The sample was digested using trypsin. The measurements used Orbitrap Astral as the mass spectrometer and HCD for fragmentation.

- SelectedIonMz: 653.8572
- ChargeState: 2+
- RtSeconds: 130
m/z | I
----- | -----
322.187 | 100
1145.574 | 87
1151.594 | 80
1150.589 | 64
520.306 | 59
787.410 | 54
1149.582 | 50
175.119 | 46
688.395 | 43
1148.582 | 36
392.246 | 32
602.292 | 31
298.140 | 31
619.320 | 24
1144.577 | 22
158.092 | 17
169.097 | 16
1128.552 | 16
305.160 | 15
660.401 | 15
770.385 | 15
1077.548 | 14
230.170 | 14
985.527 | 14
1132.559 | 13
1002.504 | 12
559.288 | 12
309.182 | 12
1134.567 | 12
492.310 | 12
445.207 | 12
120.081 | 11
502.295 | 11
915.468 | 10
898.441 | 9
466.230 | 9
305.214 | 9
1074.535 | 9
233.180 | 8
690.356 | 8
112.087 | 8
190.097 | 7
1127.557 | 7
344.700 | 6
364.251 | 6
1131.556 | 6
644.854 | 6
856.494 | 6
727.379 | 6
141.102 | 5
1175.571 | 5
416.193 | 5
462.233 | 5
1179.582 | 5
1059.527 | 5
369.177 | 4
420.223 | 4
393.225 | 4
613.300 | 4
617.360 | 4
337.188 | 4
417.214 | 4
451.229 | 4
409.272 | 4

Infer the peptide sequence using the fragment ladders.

Neutral mass 1305.700 Da (precursor m/z 653.8572, 2+).

y ladder from the C-terminus, baseline water + proton = 19.018:
y1 175.119: +156.101 = R
y2 322.187: +147.068 = F
y3 451.229: +129.042 = E
y5 619.320: +168.091 = a mass that would fit A + P
y6 690.356: +71.036 = A
y7 787.410: +97.054 = P
y8 915.468: +128.058 = Q
Mass difference, last y ion to MH+: 391.24 = S with the terminal +304.21

Reading the b ions from the N-terminus, with a proton (1.007) as the start:
b1 392.246: +391.239 = S with the terminal +304.21
b2 520.306: +128.060 = Q
b3 617.360: +97.054 = P
b4 688.395: +71.035 = A
b? 985.527: +297.132 = a stretch that the mass alone does not identify
Difference between MH+ less water and the last b ion: 303.17 = a mass that would fit F + R

Together the steps give (tmtpro)-SQPA{168.091}EFR, with each open stretch written as its mass.

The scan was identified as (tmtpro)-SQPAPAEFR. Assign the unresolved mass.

168.091: PA, 168.090 by calculation
Peptide mass: 1305.700 Da (calculated).

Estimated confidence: 0.99
Peaks accounted for: {"y1+": 175.119, "y2+": 322.187, "y3+": 451.229, "y5+": 619.320, "y6+": 690.356, "y7+": 787.410, "y8+": 915.468, "b1+": 392.246, "b2+": 520.306, "b3+": 617.360, "b4+": 688.395, "b7+": 985.527, "y1-NH3+": 158.092, "y2-NH3+": 305.160, "y5-NH3+": 602.292, "y7-NH3+": 770.385, "y8-NH3+": 898.441, "b2-H2O+": 502.295, "a1+": 364.251, "a2+": 492.310, "a4+": 660.401, "parent-H2O++": 644.854, "int PA-CO": 141.102, "int PA": 169.097, "int PAE": 298.140, "int PAPA": 337.188, "int APAE": 369.177, "int PAEF": 445.207, "int PAPAE": 466.230, "int PAPAEF": 613.300, "imm. R-NH3": 112.087, "imm. F": 120.081, "whole tag": 305.214}